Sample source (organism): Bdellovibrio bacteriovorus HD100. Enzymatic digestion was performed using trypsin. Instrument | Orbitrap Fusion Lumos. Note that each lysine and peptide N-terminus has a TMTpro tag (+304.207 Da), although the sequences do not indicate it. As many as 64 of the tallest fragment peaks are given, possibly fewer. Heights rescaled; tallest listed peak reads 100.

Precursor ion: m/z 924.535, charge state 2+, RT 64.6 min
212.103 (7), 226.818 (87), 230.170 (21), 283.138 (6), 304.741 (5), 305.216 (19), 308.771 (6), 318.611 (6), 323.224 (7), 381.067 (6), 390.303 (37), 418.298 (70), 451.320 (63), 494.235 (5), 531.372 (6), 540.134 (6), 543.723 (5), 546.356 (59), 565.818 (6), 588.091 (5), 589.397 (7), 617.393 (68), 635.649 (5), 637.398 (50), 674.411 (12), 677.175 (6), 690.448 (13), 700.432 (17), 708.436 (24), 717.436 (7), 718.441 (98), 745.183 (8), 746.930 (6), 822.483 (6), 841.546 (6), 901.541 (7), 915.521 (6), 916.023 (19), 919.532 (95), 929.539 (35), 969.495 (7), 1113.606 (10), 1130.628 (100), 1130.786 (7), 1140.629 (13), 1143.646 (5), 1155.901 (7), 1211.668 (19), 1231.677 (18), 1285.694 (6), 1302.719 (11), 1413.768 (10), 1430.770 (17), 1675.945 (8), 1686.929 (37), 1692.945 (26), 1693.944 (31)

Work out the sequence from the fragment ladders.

Precursor record: m/z 924.535 | charge 2+ | neutral mass 1847.055 Da.

y series, reading in from the C-terminus, initial value water plus a proton (19.018):
y1 451.320: +432.302 = K(+304.21)
y2 637.398: +186.078 = W
y3 708.436: +71.038 = A
y4 822.483: +114.047 = N
y5 919.532: +97.049 = P
y7 1130.628: +211.096 = possibly N + P (order not shown)
y8 1231.677: +101.049 = T
y9 1302.719: +71.042 = A
y10 1430.770: +128.051 = Q
Last y -> MH+ (whole peptide): 417.29 = L/I with the terminal +304.21

The b ladder begins at 1.007 (a proton) and is read from the N-terminus:
b1 418.298: +417.291 = L/I with the terminal +304.21
b2 546.356: +128.058 = Q
b3 617.393: +71.037 = A
b4 718.441: +101.048 = T
b6 929.539: +211.098 = possibly N + P (order not shown)
b8 1140.629: +211.090 = possibly N + P (order not shown)
b9 1211.668: +71.039 = A
Between the last b ion and the whole peptide (MH+ - H2O): 618.38 = possibly K(+304.21) + W (order not shown)

Putting the steps together: LQAT[211.098 Da]PNAWK. This is not a full sequence. Any L could be I.

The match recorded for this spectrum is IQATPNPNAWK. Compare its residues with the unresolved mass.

- PN: calculated 211.096, observed 211.098
Calculated mass 1847.055 Da; observed 1847.055 Da.

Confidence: 99%
Labelled peaks:
451.32	y1
637.40	y2
708.44	y3
822.48	y4
919.53	y5
1130.63	y7
565.82	y7^2
1231.68	y8
1302.72	y9
1430.77	y10
418.30	b1
546.36	b2
617.39	b3
718.44	b4
929.54	b6
1140.63	b8
1211.67	b9
1113.61	y7-17
1285.69	y9-17
700.43	b4-18
390.30	a1
589.40	a3
690.45	a4
901.54	a6
915.52	precursor-18^2
916.02	precursor-17^2
212.10	internal-PN
283.14	internal-PNA
494.24	internal-PNPNA
305.22	intact tag